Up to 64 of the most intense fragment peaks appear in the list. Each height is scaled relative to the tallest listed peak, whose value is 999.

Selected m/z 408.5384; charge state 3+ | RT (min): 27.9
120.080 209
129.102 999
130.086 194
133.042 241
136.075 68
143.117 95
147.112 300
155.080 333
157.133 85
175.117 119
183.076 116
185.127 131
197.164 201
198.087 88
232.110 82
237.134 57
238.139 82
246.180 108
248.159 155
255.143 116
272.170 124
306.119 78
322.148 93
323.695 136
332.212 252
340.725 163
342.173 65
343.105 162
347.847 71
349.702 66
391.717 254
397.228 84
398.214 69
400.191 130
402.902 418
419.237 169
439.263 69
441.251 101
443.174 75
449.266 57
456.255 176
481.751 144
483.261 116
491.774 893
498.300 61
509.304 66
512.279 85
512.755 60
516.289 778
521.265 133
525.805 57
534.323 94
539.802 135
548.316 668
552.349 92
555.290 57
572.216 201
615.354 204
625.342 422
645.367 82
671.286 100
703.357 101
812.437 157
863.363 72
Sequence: (pyro)-QAC(cam)VHFHITK
Confidence: 99%
Runners-up: none
Formula: C55H82N16O14S
Calculated monoisotopic mass: 1222.5917 Da
Mass error: +1.4 ppm
Bonds covered: 8 of 9
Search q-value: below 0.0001
From protein: Transcription termination factor 2 (CELE_T23H2.3, P91494)
Taxon: Caenorhabditis elegans
Neutral mass: 1222.593 Da
Interpreted peaks: 129.10 = y1-18 | 155.08 = a2 | 147.11 = y1 | 391.72 = y6^2 | 133.04 = immonium C(cam) | 120.08 = immonium F | 130.09 = y1-17 | 343.11 = b3 | 248.16 = y2 | 521.27 = y8^2 | 183.08 = b2 | 441.25 = y7^2 | 645.37 = y5 | 863.36 = b7 | 347.85 = y8^3 | 498.30 = y4 | 512.76 = y8-17^2

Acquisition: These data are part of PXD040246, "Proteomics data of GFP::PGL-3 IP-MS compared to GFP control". The sample was prepared from Caenorhabditis elegans. Sample details: material: embryos; treatment: heat stress (26 °C); extract: GFP-Trap immunoprecipitation. Digestion: trypsin. The instrument was Orbitrap Exploris 480, and the fragmentation method was HCD.